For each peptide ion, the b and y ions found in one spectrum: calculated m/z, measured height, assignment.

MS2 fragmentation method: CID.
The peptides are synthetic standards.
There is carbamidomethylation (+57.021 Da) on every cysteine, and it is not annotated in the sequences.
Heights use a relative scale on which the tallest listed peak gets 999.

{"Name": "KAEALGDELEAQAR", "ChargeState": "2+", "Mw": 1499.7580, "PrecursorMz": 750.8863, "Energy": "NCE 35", "mz": [246.156,329.182,374.215,400.219,445.252,513.303,570.325,574.294,628.312,651.320,685.352,686.839,687.378,814.394,816.421,927.478,931.448,988.469,1056.521,1101.553,1127.558,1172.591,1255.616,1301.633,1326.654,1372.670], "intensity": [20,60,50,60,230,240,40,160,30,10,250,90,210,70,400,90,180,999,150,340,40,220,30,150,20,170], "ann": ["y2","b3","y3","b4","y4","b5","b6","y5","b12 2+","y12 2+","b7","y13 2+","y6","b8","y7","b9","y8","y9","b10","y10","b11","y11","b12","y12","b13","y13"]}

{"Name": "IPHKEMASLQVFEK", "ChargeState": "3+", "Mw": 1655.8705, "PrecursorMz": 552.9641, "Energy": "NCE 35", "mz": [211.144,276.155,325.679,348.203,368.694,382.221,404.213,423.224,425.737,447.729,476.298,504.271,522.292,526.776,568.300,617.834,650.351,655.345,691.368,723.874,736.381,755.890,763.435,772.401,807.418,850.467,894.450,921.504], "intensity": [79,53,26,26,26,105,184,158,53,105,131,210,289,26,105,79,421,158,105,921,26,105,263,999,53,210,53,53], "ann": ["b2","y2","y5 2+","b3","b6 2+","y6 2+","b7 2+","y3","y7 2+","b8 2+","b4","b9 2+","y4","y9 2+","b10 2+","b11 2+","y5","y11 2+","b12 2+","y12 2+","b6","b13 2+","y6","y13 2+","b7","y7","b8","y8"]}

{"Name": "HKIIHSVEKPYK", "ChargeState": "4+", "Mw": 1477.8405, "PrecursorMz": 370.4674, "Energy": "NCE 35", "mz": [147.113,155.592,179.113,190.126,204.118,222.127,239.478,246.668,266.161,268.166,272.501,310.176,315.198,329.847,332.687,358.214,358.714,379.245,382.221,390.565,405.236,407.229,408.248,425.737,444.919,447.934,472.769,492.329,494.267,535.324,536.817,550.809,585.343,629.388,664.366,716.420,815.489,944.531], "intensity": [90,10,20,10,539,50,30,50,70,70,20,190,759,150,50,120,150,70,90,110,100,999,639,450,300,140,390,110,190,40,150,90,10,20,90,10,10,30], "ann": ["y1","y2 2+","y4 3+","b3 2+","y3 2+","y5 3+","b6 3+","b4 2+","b2","y4 2+","b7 3+","y2","b5 2+","y8 3+","y5 2+","b9 3+","b6 2+","b3","y6 2+","b10 3+","y10 3+","y3","b7 2+","y7 2+","b11 3+","y11 3+","b8 2+","b4","y8 2+","y4","b9 2+","y9 2+","b10 2+","b5","y5","b6","b7","b8"]}

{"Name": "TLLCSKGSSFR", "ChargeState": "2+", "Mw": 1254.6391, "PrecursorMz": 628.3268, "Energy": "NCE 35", "mz": [215.139,322.187,328.223,341.188,384.704,409.219,424.221,464.719,467.737,488.254,496.251,521.261,541.271,553.273,575.286,577.803,681.368,703.381,760.402,768.400,847.434,928.431,1041.515,1081.535], "intensity": [131,16,82,33,33,82,16,344,33,98,115,999,33,753,164,98,229,49,98,475,33,393,246,49], "ann": ["b2","y2","b3","y6 2+","y7 2+","y3","b8 2+","y8 2+","b9 2+","b4","y4","y9 2+","b10 2+","y5","b5","y10 2+","y6","b6","b7","y7","b8","y8","y9","b10"]}

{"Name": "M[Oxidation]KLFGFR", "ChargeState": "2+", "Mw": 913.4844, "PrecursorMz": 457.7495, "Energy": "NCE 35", "mz": [175.119,276.138,322.187,379.209,384.232,389.222,526.277,536.290,593.312,639.361,740.380,767.456], "intensity": [50,330,30,250,40,420,989,100,10,999,30,40], "ann": ["y1","b2","y2","y3","y6 2+","b3","y4","b4","b5","y5","b6","y6"]}

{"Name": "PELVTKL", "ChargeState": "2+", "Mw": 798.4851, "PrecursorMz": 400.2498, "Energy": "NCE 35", "mz": [132.102,227.103,230.660,260.197,334.703,340.187,361.245,439.255,460.313,540.303,573.397,668.398,702.440], "intensity": [110,609,10,100,170,280,190,160,290,220,999,330,200], "ann": ["y1","b2","y4 2+","y2","b6 2+","b3","y3","b4","y4","b5","y5","b6","y6"]}

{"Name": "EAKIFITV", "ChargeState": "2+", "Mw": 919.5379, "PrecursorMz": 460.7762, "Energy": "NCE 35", "mz": [201.087,219.134,329.182,332.218,360.736,396.255,402.237,442.266,479.286,589.334,592.370,702.419,720.465,803.466], "intensity": [78,999,20,118,39,20,392,744,98,39,39,196,39,176], "ann": ["b2","y2","b3","y3","y6 2+","y7 2+","b7 2+","b4","y4","b5","y5","b6","y6","b7"]}

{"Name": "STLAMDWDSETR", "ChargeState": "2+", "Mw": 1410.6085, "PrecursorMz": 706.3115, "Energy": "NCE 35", "mz": [276.167,302.171,373.208,397.177,405.209,454.691,492.241,504.249,520.211,607.268,612.272,619.276,662.796,793.348,805.355,908.374,920.382,1007.414,1039.415,1110.452,1136.456,1223.536,1237.504], "intensity": [140,130,320,10,100,10,310,220,40,470,420,260,140,460,160,999,180,60,879,549,110,70,70], "ann": ["y2","b3","b4","y6 2+","y3","y7 2+","y4","b5","y8 2+","y5","y10 2+","b6","y11 2+","y6","b7","y7","b8","b9","y8","y9","b10","y10","b11"]}

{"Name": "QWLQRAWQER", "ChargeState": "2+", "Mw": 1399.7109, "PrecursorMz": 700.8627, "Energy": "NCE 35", "mz": [304.162,315.145,356.698,392.217,423.222,428.229,432.220,487.252,543.794,549.286,556.288,613.807,618.299,636.833,689.337,712.389,783.426,845.438,969.505,1086.580,1097.564,1226.607], "intensity": [75,75,75,50,75,150,225,75,175,50,50,150,450,275,674,125,150,50,200,50,225,999], "ann": ["y2","b2","b5 2+","b6 2+","y6 2+","b3","y3","y7 2+","y8 2+","b8 2+","b4","b9 2+","y4","y9 2+","y5","b5","b6","y6","b7","y8","b8","b9"]}

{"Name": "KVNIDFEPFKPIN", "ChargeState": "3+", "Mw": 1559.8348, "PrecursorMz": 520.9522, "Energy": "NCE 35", "mz": [342.214,343.198,358.211,359.200,422.732,423.721,455.298,471.293,472.248,496.266,570.325,618.361,715.414,717.393,846.436], "intensity": [10,20,999,70,20,240,50,20,30,20,80,30,759,120,320], "ann": ["b3","y3","y6 2+","b6 2+","y7 2+","b7 2+","b4","y4","b8 2+","y8 2+","b5","y5","y6","b6","b7"]}

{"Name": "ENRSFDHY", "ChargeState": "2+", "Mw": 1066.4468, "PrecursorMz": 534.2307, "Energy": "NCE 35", "mz": [182.081,317.651,319.140,375.164,400.194,412.688,434.167,443.694,469.709,487.226,581.235,634.294,668.267,749.321,824.369,886.380], "intensity": [30,10,200,20,50,80,559,999,539,60,40,80,80,480,30,100], "ann": ["y1","b5 2+","y2","b6 2+","b3","y6 2+","y3","b7 2+","y7 2+","b4","y4","b5","y5","b6","y6","b7"]}

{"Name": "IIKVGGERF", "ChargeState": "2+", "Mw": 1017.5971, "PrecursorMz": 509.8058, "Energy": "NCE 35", "mz": [166.086,227.175,322.187,355.270,396.722,427.266,451.230,453.264,454.339,565.273,664.341,697.424,792.436,853.525], "intensity": [20,70,40,80,999,130,10,100,290,579,569,10,250,10], "ann": ["y1","b2","y2","b3","y7 2+","b8 2+","y3","y8 2+","b4","y5","y6","b7","y7","b8"]}